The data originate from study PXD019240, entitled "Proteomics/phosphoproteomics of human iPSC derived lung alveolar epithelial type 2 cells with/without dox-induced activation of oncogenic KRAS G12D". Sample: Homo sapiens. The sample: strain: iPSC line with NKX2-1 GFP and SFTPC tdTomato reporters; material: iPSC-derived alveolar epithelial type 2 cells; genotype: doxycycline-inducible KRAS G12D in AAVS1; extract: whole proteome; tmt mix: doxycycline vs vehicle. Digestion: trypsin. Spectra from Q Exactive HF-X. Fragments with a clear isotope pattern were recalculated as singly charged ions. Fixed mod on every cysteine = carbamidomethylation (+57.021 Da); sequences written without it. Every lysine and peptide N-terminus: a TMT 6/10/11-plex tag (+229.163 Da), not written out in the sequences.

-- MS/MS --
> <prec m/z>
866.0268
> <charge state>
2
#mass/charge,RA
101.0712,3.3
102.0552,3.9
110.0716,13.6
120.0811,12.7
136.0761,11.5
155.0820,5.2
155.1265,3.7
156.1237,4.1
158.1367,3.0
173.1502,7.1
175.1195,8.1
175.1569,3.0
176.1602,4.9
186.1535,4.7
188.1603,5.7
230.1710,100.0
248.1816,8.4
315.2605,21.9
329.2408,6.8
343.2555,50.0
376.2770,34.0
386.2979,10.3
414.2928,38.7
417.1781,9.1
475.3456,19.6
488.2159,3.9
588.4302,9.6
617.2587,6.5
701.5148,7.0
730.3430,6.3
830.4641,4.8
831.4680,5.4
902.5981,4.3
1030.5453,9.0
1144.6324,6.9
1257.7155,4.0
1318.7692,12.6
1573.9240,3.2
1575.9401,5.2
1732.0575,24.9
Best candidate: LAPGFDAELIVK (confident)
PTMs: only the fixed ones
Molecular formula: C76[13C]8H137N15[15N]2O21
Mass error: +0.4 ppm
Share of listed intensity explained: 68%
Bond coverage: 7 of 11
Ions assigned: 102.0552: imm. E; 120.0811: imm. F; 155.0820: int(PG); 230.1710: whole tag; 315.2605: a1; 343.2555: b1; 376.2770: y1; 386.2979: a2; 414.2928: b2; 417.1781: int(PGFD); 475.3456: y2; 488.2159: int(PGFDA); 588.4302: y3; 617.2587: int(PGFDAE); 701.5148: y4; 830.4641: b6; 1030.5453: b8